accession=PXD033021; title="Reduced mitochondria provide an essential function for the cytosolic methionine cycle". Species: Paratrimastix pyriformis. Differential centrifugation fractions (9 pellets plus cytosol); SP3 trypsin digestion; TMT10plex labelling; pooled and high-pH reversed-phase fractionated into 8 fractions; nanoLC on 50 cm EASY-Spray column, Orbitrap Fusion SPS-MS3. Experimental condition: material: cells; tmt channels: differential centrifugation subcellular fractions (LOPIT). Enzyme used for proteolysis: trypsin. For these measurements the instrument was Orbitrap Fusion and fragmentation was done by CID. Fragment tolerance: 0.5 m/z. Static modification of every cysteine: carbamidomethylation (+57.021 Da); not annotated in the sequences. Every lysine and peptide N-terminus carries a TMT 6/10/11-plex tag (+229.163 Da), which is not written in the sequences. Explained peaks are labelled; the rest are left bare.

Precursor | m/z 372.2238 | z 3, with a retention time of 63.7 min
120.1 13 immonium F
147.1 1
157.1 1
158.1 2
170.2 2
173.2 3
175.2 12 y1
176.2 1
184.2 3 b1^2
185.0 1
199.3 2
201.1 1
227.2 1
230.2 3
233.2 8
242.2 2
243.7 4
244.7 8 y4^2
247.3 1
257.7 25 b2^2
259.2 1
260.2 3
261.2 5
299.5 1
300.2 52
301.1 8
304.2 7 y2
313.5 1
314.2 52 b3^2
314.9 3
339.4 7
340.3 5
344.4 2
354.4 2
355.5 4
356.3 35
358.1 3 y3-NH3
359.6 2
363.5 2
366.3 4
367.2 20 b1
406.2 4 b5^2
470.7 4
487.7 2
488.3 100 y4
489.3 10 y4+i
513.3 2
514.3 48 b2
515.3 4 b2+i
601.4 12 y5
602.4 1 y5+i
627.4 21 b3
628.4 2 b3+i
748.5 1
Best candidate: HFLLAER 99%
Mods: only the fixed ones
Formula: C49[13C]4H84N13[15N]O12
Monoisotopic mass: 1113.6498 Da
Mass error: -0.2 ppm
Explained intensity: 66%
Backbone bonds with an ion: 5 of 6
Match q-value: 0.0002
From protein: Regulatory-associated protein of mTOR (PAPYR_663, A0ABQ8V0Q0)
Position in protein: 286-292